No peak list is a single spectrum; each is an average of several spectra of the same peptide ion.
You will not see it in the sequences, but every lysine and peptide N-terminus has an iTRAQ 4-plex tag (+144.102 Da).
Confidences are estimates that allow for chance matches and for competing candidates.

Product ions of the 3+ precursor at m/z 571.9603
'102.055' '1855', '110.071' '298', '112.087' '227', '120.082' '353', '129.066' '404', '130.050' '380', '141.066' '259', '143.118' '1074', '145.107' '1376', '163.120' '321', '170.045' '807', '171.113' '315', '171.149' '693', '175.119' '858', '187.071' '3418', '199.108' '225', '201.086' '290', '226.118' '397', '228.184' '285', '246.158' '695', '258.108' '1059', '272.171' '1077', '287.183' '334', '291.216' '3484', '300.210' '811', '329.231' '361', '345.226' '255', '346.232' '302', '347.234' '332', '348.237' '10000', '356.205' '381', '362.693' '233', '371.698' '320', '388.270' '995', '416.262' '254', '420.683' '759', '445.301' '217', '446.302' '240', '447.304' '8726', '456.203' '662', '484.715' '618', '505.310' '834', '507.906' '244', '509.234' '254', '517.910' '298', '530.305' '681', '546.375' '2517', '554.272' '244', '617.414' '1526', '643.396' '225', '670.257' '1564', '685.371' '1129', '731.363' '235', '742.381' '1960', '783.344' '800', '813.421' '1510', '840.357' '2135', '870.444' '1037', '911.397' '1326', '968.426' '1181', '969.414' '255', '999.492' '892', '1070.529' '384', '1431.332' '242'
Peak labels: immonium E 102.055, internal GA 129.066, internal LG-CO 143.118, tag ion 145.107, internal LG 171.113, internal GE 187.071, internal EA 201.086, internal AGE 258.108, b2 287.183, y1 291.216, y2 348.237, b3-H3PO4 356.205, y3 447.304, y4 546.375, y5 617.414, b5 670.257, b6-H3PO4 685.371, b7-H3PO4 742.381, b6 783.344, b8-H3PO4 813.421, b7 840.357, b9-H3PO4 870.444, b8 911.397, b9 968.426, b9 isotope 969.414, b10-H3PO4 999.492, b11-H3PO4 1070.529
Best match: AAS[Phospho]TDLGAGEAVVGK (prob. 80%); alternatively AAST[Phospho]DLGAGEAVVGK (prob. 20%)

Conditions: The material is from Mus musculus. Fragmentation mode: HCD.